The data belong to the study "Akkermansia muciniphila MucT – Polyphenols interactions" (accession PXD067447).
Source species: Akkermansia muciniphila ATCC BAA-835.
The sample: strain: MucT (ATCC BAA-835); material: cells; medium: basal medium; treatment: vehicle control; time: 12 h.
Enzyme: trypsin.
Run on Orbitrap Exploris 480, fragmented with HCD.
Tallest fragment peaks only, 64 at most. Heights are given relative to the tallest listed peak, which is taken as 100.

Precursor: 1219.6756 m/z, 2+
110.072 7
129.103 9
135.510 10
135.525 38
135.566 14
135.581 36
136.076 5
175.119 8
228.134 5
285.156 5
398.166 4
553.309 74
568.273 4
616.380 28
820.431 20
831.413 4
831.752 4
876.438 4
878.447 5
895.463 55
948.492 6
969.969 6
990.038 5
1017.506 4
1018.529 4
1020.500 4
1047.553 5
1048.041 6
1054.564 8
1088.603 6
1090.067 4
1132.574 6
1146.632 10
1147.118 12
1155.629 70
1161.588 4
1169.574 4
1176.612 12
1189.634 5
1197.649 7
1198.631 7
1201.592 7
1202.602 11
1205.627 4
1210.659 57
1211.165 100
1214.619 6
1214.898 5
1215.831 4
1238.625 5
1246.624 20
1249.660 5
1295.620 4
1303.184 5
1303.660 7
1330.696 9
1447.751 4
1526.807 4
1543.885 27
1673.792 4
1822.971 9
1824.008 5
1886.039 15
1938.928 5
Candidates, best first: {"RIPADQVDQLLTPIFDREAIK": "90%"}
PTMs: none
Calculated monoisotopic mass: 2437.3329 Da
Organism: Akkermansia muciniphila
Residues whose order the peaks leave open: R1-D5, Q6-D8, Q9-T12, P13-D16
What each peak is: 129.103: y1-H2O, 228.134: internal-QV, 553.309: b5, 616.380: y5, 878.447: b8-NH3, 895.463: b8, 990.038: b17++, 1054.564: b18++, 1088.603: y9, 1090.067: b19++, 1146.632: b20++, 1210.659: precursor-H2O++, 1211.165: precursor-NH3++, 1543.885: y13, 1822.971: b16, 1886.039: y16